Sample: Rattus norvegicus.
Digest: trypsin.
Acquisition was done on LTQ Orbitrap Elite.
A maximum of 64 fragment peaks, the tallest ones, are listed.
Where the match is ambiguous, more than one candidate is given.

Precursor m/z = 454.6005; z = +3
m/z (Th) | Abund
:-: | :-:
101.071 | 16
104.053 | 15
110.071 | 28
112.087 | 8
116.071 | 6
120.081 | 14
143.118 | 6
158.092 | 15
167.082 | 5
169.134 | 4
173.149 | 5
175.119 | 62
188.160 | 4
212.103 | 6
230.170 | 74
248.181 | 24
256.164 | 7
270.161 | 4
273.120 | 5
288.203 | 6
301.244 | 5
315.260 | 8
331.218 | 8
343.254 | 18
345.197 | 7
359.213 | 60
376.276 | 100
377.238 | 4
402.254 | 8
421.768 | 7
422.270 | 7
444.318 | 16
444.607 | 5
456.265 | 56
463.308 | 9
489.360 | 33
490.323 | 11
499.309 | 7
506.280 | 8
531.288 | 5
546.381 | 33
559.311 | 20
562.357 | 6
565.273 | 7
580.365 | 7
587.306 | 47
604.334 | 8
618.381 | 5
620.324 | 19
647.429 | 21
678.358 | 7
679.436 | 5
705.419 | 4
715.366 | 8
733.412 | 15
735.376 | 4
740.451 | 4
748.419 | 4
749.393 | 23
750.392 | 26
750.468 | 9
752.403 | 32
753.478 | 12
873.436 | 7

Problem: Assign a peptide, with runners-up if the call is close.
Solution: (+229.16)-EPMQTGIK(+229.16) (confident, 99%)

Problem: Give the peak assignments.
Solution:
101.07: immonium Q
104.05: immonium M
230.17: intact tag
331.22: a1
359.21: b1
376.28: y1
456.27: b2
489.36: y2
546.38: y3
559.31: a3
587.31: b3
647.43: y4
715.37: b4
873.44: b6

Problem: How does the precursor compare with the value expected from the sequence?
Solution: With a calculated m/z of 454.6003, the error comes to +0.5 ppm.

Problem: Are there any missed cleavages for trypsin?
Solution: No, none.

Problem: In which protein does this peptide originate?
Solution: ATP synthase F(1) complex subunit alpha, mitochondrial (Atp5f1a, P15999), residues 187 to 194 (not unique: other genes encoding it, 1).